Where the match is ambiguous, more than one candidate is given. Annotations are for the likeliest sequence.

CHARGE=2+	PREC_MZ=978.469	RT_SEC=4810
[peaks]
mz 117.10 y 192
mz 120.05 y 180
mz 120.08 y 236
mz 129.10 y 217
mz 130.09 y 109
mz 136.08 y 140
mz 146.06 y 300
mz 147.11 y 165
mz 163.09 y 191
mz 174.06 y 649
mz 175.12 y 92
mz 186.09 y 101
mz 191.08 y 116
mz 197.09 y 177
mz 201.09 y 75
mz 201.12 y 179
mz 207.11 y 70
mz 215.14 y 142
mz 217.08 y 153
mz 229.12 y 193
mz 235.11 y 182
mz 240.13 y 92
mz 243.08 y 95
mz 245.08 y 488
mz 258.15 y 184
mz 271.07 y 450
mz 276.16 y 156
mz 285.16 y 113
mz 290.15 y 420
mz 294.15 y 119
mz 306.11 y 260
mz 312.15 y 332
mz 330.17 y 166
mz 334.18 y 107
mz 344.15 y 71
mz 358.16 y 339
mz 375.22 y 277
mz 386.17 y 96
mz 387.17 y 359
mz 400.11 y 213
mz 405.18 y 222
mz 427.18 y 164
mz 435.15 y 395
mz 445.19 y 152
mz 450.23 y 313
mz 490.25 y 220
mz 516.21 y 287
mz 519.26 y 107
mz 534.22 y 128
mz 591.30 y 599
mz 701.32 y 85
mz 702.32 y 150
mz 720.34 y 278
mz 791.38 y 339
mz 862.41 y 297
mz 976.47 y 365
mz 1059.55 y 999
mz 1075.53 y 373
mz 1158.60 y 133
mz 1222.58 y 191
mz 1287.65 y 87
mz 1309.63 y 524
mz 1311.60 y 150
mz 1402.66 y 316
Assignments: 147.11 y1 +K | 276.16 y2 +E | 375.22 y3 +V | 490.25 y4 +D | 591.30 y5 +T | 720.34 y6 +E | 791.38 y7 +A | 862.41 y8 +A | 976.47 y9 +N | 1075.53 y10 +V | 1309.63 y12 +SF | 290.15 b2 +VW[Trp->Kynurenin] | 405.18 b3 +D | 534.22 b4 +E | 129.10 y1-H2O | 130.09 y1-NH3 | 258.15 y2-H2O | 387.17 b3-H2O | 516.21 b4-H2O | 285.16 internal VNA | 312.15 internal EIS-H2O | 330.17 internal EIS | 334.18 internal SFV | 344.15 internal DVE | 358.16 internal DEI | 386.17 internal NAAE | 435.15 internal W[Trp->Kynurenin]DE | 445.19 internal DEIS | 120.08 imm(F)
Proposed sequence: VW[Trp->Kynurenin]DEISFVNAAETDVEK
Confidence: highly likely
Other contenders: -
PTMs: oxidation to kynurenine on W2 | Calculated monoisotopic mass: 1954.9160 Da | Matched intensity: 50% | Bond coverage: 14 of 16

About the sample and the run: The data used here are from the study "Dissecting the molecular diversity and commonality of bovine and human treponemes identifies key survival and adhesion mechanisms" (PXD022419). Recorded for this sample: organism: Treponema sp. T19; material: cell pellet. Proteolytic enzyme: trypsin. The instrument in this experiment was Q Exactive.